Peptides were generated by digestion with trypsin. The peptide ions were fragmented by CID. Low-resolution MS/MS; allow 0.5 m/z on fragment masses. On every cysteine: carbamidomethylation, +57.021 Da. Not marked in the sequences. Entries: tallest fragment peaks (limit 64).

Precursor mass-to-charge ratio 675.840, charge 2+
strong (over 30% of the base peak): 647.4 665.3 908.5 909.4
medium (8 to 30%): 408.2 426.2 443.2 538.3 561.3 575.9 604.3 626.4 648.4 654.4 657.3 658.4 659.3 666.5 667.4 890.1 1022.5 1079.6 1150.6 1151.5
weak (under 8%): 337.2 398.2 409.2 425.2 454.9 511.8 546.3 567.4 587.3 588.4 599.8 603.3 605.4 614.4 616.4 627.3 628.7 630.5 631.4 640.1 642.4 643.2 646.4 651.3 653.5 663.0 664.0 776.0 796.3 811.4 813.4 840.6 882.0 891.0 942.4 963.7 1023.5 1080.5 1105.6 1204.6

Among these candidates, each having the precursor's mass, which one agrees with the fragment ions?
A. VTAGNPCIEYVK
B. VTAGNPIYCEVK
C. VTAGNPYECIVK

VTAGNPCIEYVK, listed as A.

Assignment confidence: 99%
Identified fragments: 409.2 = y3 | 425.2 = b5-H2O | 426.2 = b5-NH3 | 443.2 = b5 | 454.9 = y7++ | 511.8 = y8++ | 538.3 = y4 | 575.9 = y10++ | 626.4 = y11++ | 651.3 = y5 | 796.3 = b8-NH3 | 811.4 = y6 | 813.4 = b8 | 908.5 = y7 | 909.4 = y7 M+1 | 942.4 = b9 | 1022.5 = y8 | 1023.5 = y8 M+1 | 1079.6 = y9 | 1080.5 = y9 M+1 | 1105.6 = b10 | 1150.6 = y10 | 1151.5 = y10 M+1 | 1204.6 = b11